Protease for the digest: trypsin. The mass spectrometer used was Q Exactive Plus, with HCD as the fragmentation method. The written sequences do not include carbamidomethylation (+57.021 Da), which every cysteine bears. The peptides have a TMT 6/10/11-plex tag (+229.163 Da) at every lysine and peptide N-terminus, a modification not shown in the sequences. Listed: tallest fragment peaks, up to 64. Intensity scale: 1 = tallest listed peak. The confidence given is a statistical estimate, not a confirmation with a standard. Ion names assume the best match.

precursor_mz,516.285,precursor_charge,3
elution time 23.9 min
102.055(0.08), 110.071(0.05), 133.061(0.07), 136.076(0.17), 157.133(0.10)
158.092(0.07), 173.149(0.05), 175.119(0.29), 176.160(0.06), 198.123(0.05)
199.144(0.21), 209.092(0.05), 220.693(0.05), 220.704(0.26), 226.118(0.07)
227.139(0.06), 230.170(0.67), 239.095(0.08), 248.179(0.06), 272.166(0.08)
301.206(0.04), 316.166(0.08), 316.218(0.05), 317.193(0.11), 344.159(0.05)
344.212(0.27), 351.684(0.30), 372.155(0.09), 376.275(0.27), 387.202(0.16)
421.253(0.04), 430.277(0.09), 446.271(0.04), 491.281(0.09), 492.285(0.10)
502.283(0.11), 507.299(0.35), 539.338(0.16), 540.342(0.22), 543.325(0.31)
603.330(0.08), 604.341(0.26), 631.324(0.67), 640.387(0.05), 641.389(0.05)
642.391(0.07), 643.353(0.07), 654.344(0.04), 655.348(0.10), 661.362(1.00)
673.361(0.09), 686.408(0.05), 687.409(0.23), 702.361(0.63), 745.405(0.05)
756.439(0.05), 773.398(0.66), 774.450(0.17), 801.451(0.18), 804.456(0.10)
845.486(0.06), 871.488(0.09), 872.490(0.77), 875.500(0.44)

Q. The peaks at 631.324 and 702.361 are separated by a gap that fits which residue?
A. The match is alanine (A): gap 71.037, residue mass 71.037.

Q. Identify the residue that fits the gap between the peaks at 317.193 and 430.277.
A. The gap equals 113.084 and corresponds to leucine or isoleucine (L/I), which has a residue mass of 113.084.

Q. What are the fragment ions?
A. 175.119: y1 +R | 317.193: y3 +AA | 430.277: y4 +L | 604.341: y6 +SS | 661.362: y7 +G | 774.450: y8 +L | 845.486: y9 +A | 301.206: b1 +A | 502.283: b4 +SGG | 631.324: b5 +E | 702.361: b6 +A | 773.398: b7 +A | 158.092: y1-NH3 | 643.353: y7-H2O | 756.439: y8-H2O | 603.330: a5 | 745.405: a7 | 102.055: immonium E | 230.170: whole tag

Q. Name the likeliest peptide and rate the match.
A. ASGGEAALGSSLAAR (99%)

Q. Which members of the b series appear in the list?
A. b1, b4, b5, b6 and b7.

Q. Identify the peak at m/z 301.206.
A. The ion at m/z 301.206 is b1, corresponding to the first residue (A), charge 1+.

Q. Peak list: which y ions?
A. y1, y3, y4, y6, y7, y8 and y9.

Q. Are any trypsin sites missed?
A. Count: 0.